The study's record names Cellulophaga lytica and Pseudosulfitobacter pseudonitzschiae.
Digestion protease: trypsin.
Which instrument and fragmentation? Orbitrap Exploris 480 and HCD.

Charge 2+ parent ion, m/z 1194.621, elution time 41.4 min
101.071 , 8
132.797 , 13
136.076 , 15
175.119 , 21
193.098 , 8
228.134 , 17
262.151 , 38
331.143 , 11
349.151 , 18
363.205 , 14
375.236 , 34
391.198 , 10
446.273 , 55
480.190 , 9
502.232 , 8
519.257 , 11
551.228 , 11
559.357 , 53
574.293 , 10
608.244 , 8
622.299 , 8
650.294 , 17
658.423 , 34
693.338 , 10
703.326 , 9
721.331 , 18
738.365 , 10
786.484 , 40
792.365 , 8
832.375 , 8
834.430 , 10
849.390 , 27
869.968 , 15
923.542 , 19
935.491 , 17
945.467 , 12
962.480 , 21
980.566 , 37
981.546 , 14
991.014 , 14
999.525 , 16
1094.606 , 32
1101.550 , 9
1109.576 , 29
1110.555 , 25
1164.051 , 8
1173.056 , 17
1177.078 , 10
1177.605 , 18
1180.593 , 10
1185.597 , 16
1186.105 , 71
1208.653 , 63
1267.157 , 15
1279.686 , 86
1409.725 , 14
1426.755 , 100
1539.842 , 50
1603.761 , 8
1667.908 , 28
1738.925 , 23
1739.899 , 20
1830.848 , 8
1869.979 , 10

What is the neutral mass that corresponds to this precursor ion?
The calculation (m/z − 1.00728) × 2 returns 2387.227 Da.

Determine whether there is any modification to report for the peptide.
No, none.

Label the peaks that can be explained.
175.119 = y1 +R, 262.151 = y2 +S, 375.236 = y3 +L, 446.273 = y4 +A, 559.357 = y5 +L, 658.423 = y6 +V, 786.484 = y7 +Q, 923.542 = y8 +H, 980.566 = y9 +G, 1094.606 = y10 +N, 1208.653 = y11 +N, 1279.686 = y12 +A, 1426.755 = y13 +F, 1539.842 = y14 +L, 1667.908 = y15 +Q, 1738.925 = y16 +A, 869.968 = y16^2, 1869.979 = y17 +M, 935.491 = y17^2, 999.525 = y18^2 +Q, 1109.576 = y20^2 +GY, 228.134 = b3 +GIG, 391.198 = b4 +Y, 519.257 = b5 +Q, 650.294 = b6 +M, 721.331 = b7 +A, 849.390 = b8 +Q, 962.480 = b9 +L, 1180.593 = b11 +FA, 1409.725 = y13-NH3, 991.014 = y18-NH3^2, 502.232 = b5-NH3, 703.326 = b7-H2O, 832.375 = b8-NH3, 363.205 = a4, 622.299 = a6, 693.338 = a7, 1186.105 = p-NH3^2, 331.143 = QMA internal, 349.151 = GYQ internal, 480.190 = GYQM internal, 101.071 = imm. Q, 136.076 = imm. Y

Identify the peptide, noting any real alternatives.
  GIGYQMAQLFANNGHQVLALSR, high